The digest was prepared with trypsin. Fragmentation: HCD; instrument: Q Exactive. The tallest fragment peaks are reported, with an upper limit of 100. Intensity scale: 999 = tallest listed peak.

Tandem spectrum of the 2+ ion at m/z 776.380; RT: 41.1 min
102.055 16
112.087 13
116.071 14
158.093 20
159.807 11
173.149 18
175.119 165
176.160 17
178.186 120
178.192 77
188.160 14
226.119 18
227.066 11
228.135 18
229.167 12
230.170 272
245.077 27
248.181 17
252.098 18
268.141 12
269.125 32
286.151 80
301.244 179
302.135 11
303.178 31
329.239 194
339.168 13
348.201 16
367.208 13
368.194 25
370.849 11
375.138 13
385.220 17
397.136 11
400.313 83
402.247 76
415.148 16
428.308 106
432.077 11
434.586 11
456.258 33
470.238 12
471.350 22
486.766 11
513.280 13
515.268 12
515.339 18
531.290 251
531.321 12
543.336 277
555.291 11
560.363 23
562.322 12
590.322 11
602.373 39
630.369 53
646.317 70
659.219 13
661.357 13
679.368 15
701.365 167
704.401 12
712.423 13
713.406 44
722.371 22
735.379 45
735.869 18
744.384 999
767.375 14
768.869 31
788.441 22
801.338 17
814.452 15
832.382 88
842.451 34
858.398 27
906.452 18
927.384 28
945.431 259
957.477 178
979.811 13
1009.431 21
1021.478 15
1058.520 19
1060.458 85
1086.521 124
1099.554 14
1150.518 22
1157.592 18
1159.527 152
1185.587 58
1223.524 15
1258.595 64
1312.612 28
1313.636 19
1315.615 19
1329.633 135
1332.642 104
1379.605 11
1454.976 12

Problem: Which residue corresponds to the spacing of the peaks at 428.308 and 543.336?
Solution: Observed 115.028, residue mass 115.027, matched to aspartate (D).

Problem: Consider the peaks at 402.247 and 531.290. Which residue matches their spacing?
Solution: Gap of 129.043 observed, consistent with residue mass 129.043 for glutamate (E).

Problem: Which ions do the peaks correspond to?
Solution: 175.12 y1 +R | 303.18 y2 +Q | 402.25 y3 +V | 531.29 y4 +E | 646.32 y5 +D | 1009.43 y8 +SM(ox)E | 1223.52 y10 +VD | 329.24 b1 +(tmt)-V | 428.31 b2 +V | 543.34 b3 +D | 630.37 b4 +S | 906.45 b6 +M(ox)E | 1021.48 b7 +D | 1150.52 b8 +E | 158.09 y1-NH3 | 286.15 y2-NH3 | 385.22 y3-NH3 | 513.28 y4-H2O | 858.40 y7-CH4SO | 945.43 y8-CH4SO | 1060.46 y9-CH4SO | 1159.53 y10-CH4SO | 713.41 b5-CH4SO | 842.45 b6-CH4SO | 957.48 b7-CH4SO | 1086.52 b8-CH4SO | 1185.59 b9-CH4SO | 301.24 a1 | 400.31 a2 | 515.34 a3 | 602.37 a4 | 744.38 p-CH4SO 2+ | 767.38 p-H2O 2+ | 302.14 internal-VDS | 102.06 imm(E) | 112.09 imm(R-NH3) | 230.17 cleaved tag

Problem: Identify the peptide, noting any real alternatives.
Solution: (tmt)-VVDSM(ox)EDEVQR (very high)

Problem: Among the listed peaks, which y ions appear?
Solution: y1, y2, y3, y4, y5, y8 and y10.

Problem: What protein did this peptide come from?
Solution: Phenylalanine--tRNA ligase alpha subunit (FARSA, Q9Y285), residues 128 to 138.

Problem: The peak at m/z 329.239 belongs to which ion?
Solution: For m/z 329.239, the assignment is b1: the first residue (V), charge 1+.

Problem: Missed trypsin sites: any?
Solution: None present.